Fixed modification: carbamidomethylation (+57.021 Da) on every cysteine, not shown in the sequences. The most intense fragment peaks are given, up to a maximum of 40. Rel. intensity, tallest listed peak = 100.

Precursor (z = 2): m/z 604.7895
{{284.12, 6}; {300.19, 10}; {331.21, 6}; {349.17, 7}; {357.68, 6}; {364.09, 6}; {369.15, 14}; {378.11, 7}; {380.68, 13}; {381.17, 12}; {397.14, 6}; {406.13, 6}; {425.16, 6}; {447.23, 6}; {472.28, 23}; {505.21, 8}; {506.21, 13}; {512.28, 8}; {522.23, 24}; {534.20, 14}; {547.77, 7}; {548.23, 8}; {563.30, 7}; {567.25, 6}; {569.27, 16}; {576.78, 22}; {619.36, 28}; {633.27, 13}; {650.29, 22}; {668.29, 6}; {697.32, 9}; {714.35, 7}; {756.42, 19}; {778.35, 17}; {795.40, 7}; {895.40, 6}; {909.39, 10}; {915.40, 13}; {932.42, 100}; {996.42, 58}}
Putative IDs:
#1 VISMQQGGNM(ox)K (99%)
Calculated monoisotopic mass: 1207.5689 Da
Mass error: -3.7 ppm
Bonds covered: 5 of 10
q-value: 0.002
Measured neutral mass: 1207.564 Da
Residues whose order the peaks leave open: V1-I2, G7-K11
Peak assignments: 300.19 = b3, 505.21 = y5-NH3, 522.23 = y5, 633.27 = y6-NH3, 650.29 = y6, 714.35 = y7-CH4SO, 778.35 = y7, 909.39 = y8, 932.42 = y9-CH4SO, 996.42 = y9

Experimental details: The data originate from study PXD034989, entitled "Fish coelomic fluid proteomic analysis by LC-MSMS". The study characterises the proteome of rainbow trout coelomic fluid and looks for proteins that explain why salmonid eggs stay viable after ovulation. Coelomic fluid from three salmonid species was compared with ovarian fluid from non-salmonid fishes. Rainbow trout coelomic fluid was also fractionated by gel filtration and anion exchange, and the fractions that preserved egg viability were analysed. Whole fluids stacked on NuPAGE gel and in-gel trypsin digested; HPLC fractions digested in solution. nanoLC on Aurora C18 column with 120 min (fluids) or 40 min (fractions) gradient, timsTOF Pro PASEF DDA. Protease used: trypsin. MS/MS acquired on timsTOF Pro.